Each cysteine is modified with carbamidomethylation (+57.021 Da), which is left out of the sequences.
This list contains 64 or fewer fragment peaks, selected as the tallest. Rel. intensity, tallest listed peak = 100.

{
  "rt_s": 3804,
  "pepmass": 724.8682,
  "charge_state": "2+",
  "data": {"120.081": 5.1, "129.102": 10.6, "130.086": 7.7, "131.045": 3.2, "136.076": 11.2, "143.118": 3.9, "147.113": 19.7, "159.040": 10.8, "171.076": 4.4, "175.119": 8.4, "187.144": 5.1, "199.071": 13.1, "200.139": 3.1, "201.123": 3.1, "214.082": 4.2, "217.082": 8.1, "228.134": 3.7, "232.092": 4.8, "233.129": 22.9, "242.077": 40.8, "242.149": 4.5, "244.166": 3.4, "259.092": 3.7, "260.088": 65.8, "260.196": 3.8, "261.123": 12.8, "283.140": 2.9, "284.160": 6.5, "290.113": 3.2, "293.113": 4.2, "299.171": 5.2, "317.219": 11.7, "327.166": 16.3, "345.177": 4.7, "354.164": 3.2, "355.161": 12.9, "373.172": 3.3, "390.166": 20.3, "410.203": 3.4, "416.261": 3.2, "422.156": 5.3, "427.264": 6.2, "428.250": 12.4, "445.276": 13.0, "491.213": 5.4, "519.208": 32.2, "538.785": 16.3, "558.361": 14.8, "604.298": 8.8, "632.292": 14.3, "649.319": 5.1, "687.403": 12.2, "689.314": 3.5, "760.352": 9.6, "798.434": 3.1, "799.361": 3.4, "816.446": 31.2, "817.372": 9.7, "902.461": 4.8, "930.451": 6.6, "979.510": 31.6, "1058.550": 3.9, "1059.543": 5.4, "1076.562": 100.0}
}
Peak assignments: y1 147.113, y2 260.196, y3 317.219, y4 445.276, y5 558.361, y6 687.403, y7 816.446, y8 979.510, y9 1076.562, y9 2+ 538.785, b1 159.040, b2 260.088, b3 373.172, y1-H2O 129.102, y1-NH3 130.086, y4-H2O 427.264, y4-NH3 428.250, y7-H2O 798.434, y9-H2O 1058.550, y9-NH3 1059.543, b2-H2O 242.077, b3-H2O 355.161, a1 131.045, a2 232.092, a3 345.177, internal PY-CO 233.129, internal LQ 242.149, internal EE 259.092, internal PY 261.123, internal YE 293.113, internal LQG 299.171, internal PYE 390.166, internal YEE 422.156, internal PYEE 519.208, internal PYEEL 632.292, internal PYEELQ 760.352, imm(Y) 136.076
Peptide call: [Carbamyl]-DTLPYEELQGLK
Assignment confidence: 0.99
Modifications: carbamylation on the N-terminus
Chemical formula: C64H101N15O23
Error: +1.6 ppm
Explained intensity: 80%
Bonds covered: 11 of 11
From protein: Serine/threonine-protein kinase Nek9 (NEK9, Q8TD19)
Protein positions: 841-852
Taxon: Homo sapiens
Neutral mass: 1447.722 Da
Residues the ladder does not order: none

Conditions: Organism(s): Homo sapiens. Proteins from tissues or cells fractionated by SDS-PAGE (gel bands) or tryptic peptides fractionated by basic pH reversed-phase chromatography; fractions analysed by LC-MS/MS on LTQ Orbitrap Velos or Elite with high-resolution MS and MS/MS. The sample: clinical group: histologically normal; time: adult; material: CD4+ T cells; extract: basic reversed-phase peptide fractionation; method: basic reversed-phase fractionation, LTQ Orbitrap Elite; fraction: 15. The digestion used trypsin. MS/MS fragmentation: HCD.